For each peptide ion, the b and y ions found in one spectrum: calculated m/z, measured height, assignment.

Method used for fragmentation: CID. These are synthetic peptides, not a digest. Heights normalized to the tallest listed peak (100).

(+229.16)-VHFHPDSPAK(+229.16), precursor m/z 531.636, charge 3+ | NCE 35
224.160 1.0 = y2(2+)
272.686 11.0 = y3(2+)
307.187 20.0 = b3(2+)
316.202 8.0 = y4(2+)
329.239 5.0 = b1
373.716 2.0 = y5(2+)
375.716 39.0 = b4(2+)
376.276 43.0 = y1
422.242 79.0 = y6(2+)
424.242 4.0 = b5(2+)
447.313 17.0 = y2
466.298 18.0 = b2
481.756 57.0 = b6(2+)
490.772 6.0 = y7(2+)
525.272 30.0 = b7(2+)
544.366 95.0 = y3
564.306 2.0 = y8(2+)
573.798 2.0 = b8(2+)
609.317 4.0 = b9(2+)
613.366 44.0 = b3
631.398 63.0 = y4
632.835 22.0 = y9(2+)
746.425 12.0 = y5
750.425 100.0 = b4
843.477 41.0 = y6

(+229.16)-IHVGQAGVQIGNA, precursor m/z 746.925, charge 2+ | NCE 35
343.254 3.0 = b1
374.203 3.0 = y4
418.253 3.0 = b6(2+)
446.764 7.0 = b7(2+)
480.313 6.0 = b2
496.298 18.0 = b8(2+)
502.262 4.0 = y5
560.327 100.0 = b9(2+)
575.802 1.0 = y12(2+)
579.382 9.0 = b3
601.330 2.0 = y6
616.869 39.0 = b10(2+)
636.403 6.0 = b4
645.380 20.0 = b11(2+)
658.352 5.0 = y7
702.401 92.0 = b12(2+)
729.389 11.0 = y8
764.462 8.0 = b5
835.499 10.0 = b6
857.448 1.0 = y9
892.520 5.0 = b7
914.469 3.0 = y10
991.589 27.0 = b8
1013.537 2.0 = y11
1119.647 14.0 = b9
1150.596 2.0 = y12
1232.731 2.0 = b10
1289.753 1.0 = b11

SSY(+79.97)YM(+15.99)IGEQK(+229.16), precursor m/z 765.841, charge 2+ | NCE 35
376.276 35.0 = y1
402.245 2.0 = y5(2+)
418.101 10.0 = b3
475.763 3.0 = y6(2+)
504.334 22.0 = y2
557.294 4.0 = y7(2+)
581.164 11.0 = b4
633.377 11.0 = y3
678.809 6.0 = y8(2+)
690.398 100.0 = y4
722.325 17.0 = y9(2+)
728.200 27.0 = b5
803.482 39.0 = y5
841.284 32.0 = b6
898.305 5.0 = b7
950.518 21.0 = y6
1027.348 14.0 = b8
1113.581 19.0 = y7
1155.406 19.0 = b9
1356.611 3.0 = y8

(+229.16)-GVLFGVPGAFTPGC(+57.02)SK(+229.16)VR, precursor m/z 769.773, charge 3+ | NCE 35
287.192 4.0 = b1
386.260 13.0 = b2
499.344 17.0 = b3
516.795 32.0 = y7(2+)
567.319 10.0 = y8(2+)
631.445 2.0 = y3
640.853 7.0 = y9(2+)
646.413 15.0 = b4
676.371 5.0 = y10(2+)
703.434 52.0 = b5
704.882 17.0 = y11(2+)
718.477 3.0 = y4
753.408 100.0 = y12(2+)
802.502 85.0 = b6
802.943 29.0 = y13(2+)
831.453 15.0 = y14(2+)
878.508 3.0 = y5
904.988 19.0 = y15(2+)
935.529 5.0 = y6
956.577 5.0 = b8
961.530 15.0 = y16(2+)
1011.064 1.0 = y17(2+)
1017.566 5.0 = b16(2+)
1027.614 10.0 = b9
1032.582 59.0 = y7
1067.100 11.0 = b17(2+)
1133.630 12.0 = y8
1174.682 4.0 = b10
1275.730 6.0 = b11
1280.698 5.0 = y9
1351.735 3.0 = y10
1408.757 2.0 = y11
1505.810 13.0 = y12

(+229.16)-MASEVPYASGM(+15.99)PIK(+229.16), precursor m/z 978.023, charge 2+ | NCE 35
361.211 4.0 = b1
376.276 10.0 = y1
432.248 8.0 = b2
519.280 6.0 = b3
586.413 23.0 = y3
604.831 1.0 = y9(2+)
648.322 60.0 = b4
733.448 1.0 = y4
747.391 100.0 = b5
790.469 4.0 = y5
844.444 3.0 = b6
877.501 7.0 = y6
948.539 8.0 = y7
1007.507 7.0 = b7
1078.544 11.0 = b8
1111.602 2.0 = y8
1165.576 7.0 = b9
1208.655 69.0 = y9
1222.598 3.0 = b10
1307.723 11.0 = y10
1369.633 10.0 = b11
1436.766 2.0 = y11
1523.798 3.0 = y12
1579.770 7.0 = b13
1594.835 3.0 = y13

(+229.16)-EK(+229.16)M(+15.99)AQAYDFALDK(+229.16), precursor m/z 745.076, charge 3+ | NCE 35
376.276 38.9 = y1
491.303 33.3 = y2
531.805 16.7 = b5(2+)
567.323 22.2 = b6(2+)
604.387 38.9 = y3
648.855 22.2 = b7(2+)
675.424 33.3 = y4
706.368 100.0 = b8(2+)
779.902 33.3 = b9(2+)
815.421 50.0 = b10(2+)
822.492 50.0 = y5
871.963 22.2 = b11(2+)
929.477 44.4 = b12(2+)
937.519 22.2 = y6
1100.583 11.1 = y7
1171.620 5.6 = y8

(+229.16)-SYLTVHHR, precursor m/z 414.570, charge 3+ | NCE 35
156.593 1.0 = y2(2+)
175.119 31.0 = y1
225.122 39.0 = y3(2+)
274.656 28.0 = y4(2+)
312.178 49.0 = y2
317.202 2.0 = b1
325.180 18.0 = y5(2+)
381.722 3.0 = y6(2+)
449.237 100.0 = y3
463.254 2.0 = y7(2+)
465.766 30.0 = b6(2+)
480.266 30.0 = b2
534.295 31.0 = b7(2+)
548.305 30.0 = y4
593.350 36.0 = b3
649.353 16.0 = y5
694.397 39.0 = b4
793.466 28.0 = b5
930.525 10.0 = b6

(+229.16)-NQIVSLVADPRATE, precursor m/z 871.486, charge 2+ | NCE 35
344.213 1.1 = b1
472.272 4.4 = b2
529.777 2.2 = y10(2+)
573.299 57.8 = y5
585.356 8.9 = b3
684.424 13.3 = b4
711.917 1.1 = b11(2+)
771.456 5.6 = b5
797.959 1.1 = b13(2+)
884.540 10.0 = b6
983.609 20.0 = b7
1054.646 7.8 = b8
1058.548 3.3 = y10
1157.616 3.3 = y11
1169.673 100.0 = b9
1270.700 1.1 = y12

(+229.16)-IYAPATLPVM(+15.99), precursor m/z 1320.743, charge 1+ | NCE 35
506.318 8.0 = b2
577.355 22.0 = b3
674.407 2.0 = b4
744.396 11.0 = y7
745.445 10.0 = b5
815.433 3.0 = y8
846.492 32.0 = b6
959.576 100.0 = b7
978.496 2.0 = y9
1056.629 2.0 = b8
1155.698 26.0 = b9